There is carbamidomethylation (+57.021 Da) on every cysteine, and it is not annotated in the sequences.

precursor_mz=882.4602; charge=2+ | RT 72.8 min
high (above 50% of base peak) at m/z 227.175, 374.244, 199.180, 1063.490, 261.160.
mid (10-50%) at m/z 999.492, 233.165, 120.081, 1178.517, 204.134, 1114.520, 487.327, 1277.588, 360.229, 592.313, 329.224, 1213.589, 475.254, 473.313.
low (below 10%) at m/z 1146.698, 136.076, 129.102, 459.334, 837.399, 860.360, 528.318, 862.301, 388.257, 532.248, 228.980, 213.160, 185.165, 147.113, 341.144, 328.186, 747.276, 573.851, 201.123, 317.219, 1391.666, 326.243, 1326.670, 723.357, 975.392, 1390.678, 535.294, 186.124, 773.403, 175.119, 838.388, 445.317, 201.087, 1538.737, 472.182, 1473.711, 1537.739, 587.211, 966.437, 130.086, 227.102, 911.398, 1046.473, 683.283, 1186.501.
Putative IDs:
1. IIFLVDPENMGM(ox)AIGK	0.99
Modifications: oxidation on M12
Monoisotopic mass: 1762.8998 Da
Bonds covered: 14 of 15
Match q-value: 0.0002
Peak annotations: 120.081 -> immonium F | 129.102 -> y1-H2O | 130.086 -> y1-NH3 | 147.113 -> y1 | 185.165 -> internal LV-CO | 186.124 -> y2-H2O | 199.180 -> a2 | 204.134 -> y2 | 213.160 -> internal LV | 227.102 -> internal PE | 227.175 -> b2 | 233.165 -> internal IF-CO | 261.160 -> internal IF | 317.219 -> y3 | 328.186 -> internal LVD | 341.144 -> internal PEN | 360.229 -> internal FLV | 374.244 -> b3 | 388.257 -> y4 | 459.334 -> a4 | 473.313 -> internal IFLV | 475.254 -> internal FLVD | 487.327 -> b4 | 528.318 -> y6-CH4SO | 532.248 -> y10 2+ | 535.294 -> y5 | 592.313 -> y6 | 723.357 -> y7 | 773.403 -> y8-CH4SO | 837.399 -> y8 | 966.437 -> y9 | 999.492 -> y10-CH4SO | 1046.473 -> y10-NH3 | 1063.490 -> y10 | 1114.520 -> y11-CH4SO | 1178.517 -> y11 | 1213.589 -> y12-CH4SO | 1277.588 -> y12 | 1326.670 -> y13-CH4SO | 1390.678 -> y13 | 1537.739 -> y14 | 1538.737 -> y14 13C

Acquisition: Conditions of this sample: organism: Metallosphaera javensis; material: whole cells; treatment: none (host monoculture). Digestion protease: trypsin. Data were collected with HCD fragmentation on Orbitrap Exploris 480.